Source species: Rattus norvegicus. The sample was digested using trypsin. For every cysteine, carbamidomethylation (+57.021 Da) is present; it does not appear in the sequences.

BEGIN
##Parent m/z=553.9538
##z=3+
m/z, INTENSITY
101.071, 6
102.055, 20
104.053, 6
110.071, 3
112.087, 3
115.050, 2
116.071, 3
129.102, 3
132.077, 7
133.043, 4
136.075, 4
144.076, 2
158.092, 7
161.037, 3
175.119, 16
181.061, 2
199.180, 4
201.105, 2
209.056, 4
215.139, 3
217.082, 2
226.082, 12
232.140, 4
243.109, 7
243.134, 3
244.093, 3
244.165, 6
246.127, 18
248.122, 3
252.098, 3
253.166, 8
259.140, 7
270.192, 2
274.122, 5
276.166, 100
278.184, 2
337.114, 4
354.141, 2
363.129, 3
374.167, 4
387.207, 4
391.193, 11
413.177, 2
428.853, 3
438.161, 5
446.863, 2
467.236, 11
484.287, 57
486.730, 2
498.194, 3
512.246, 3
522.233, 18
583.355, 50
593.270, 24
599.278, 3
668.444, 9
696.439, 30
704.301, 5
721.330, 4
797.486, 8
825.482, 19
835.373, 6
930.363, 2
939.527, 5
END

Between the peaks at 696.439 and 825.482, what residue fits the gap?
That is a gap of 129.043, so it matches glutamate (E) (residue mass 129.043).

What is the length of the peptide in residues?
Its length is 14 residues.

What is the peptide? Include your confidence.
- IRVDVLENQAMDTR | secure

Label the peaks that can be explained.
276.166 [y2]; 484.287 [b4]; 583.355 [b5]; 696.439 [b6]; 593.270 [y5]; 102.055 [imm(E)]; 825.482 [b7]; 522.233 [y4]; 175.119 [y1]; 226.082 [internal-EN-H2O]; 391.193 [y3]; 668.444 [a6]; 253.166 [b2-NH3]; 797.486 [a7]; 259.140 [y2-NH3]; 158.092 [y1-NH3]; 243.109 [internal-NQ]; 101.071 [imm(Q)]; 835.373 [y7]; 104.053 [imm(M)]; 939.527 [b8]; 704.301 [y6-NH3]; 721.330 [y6]; 374.167 [y3-NH3]; 243.134 [internal-LE]; 215.139 [internal-LE-CO]; 244.093 [internal-EN]; 112.087 [imm(R-NH3)]; 270.192 [b2]; 217.082 [internal-DT]